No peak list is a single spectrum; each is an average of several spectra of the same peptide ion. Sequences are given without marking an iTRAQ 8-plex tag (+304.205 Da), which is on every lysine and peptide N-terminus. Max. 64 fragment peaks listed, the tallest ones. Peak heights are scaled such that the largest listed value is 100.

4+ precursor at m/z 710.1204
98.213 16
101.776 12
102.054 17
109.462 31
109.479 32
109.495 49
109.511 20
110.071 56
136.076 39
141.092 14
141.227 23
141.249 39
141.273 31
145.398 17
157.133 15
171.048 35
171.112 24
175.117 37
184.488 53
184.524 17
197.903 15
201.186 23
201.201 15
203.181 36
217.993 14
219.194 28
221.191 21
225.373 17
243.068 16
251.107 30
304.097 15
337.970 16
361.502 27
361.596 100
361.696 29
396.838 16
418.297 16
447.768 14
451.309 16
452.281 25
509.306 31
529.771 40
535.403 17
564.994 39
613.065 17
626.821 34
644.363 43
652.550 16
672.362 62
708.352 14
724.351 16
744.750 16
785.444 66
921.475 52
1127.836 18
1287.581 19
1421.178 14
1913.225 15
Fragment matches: 102.054 imm E | 110.071 imm H | 136.076 imm Y | 175.117 y1 | 304.097 DMG internal | 452.281 b1 | 509.306 b2 | 529.771 y10++ | 626.821 y12++ | 644.363 a3 | 672.362 b3 | 785.444 b4 | 921.475 y9
Putative peptide: FGYLLEALDMGAPPHGGIAYGLDR (confidence 0.90)
Molecular formula: C123[13C]7H197N32[15N]O36S; Share of listed intensity explained: 32%; Bonds covered: 8 of 23; Protein match: Aspartate--tRNA ligase, chloroplastic/mitochondrial (At4g33760, F4JJT9); Protein positions: 594-617; Organism: Arabidopsis thaliana; Stretches of unproven order: L5-A12, G16-D23

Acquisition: This one is from Arabidopsis thaliana. Precursor fragmentation: HCD.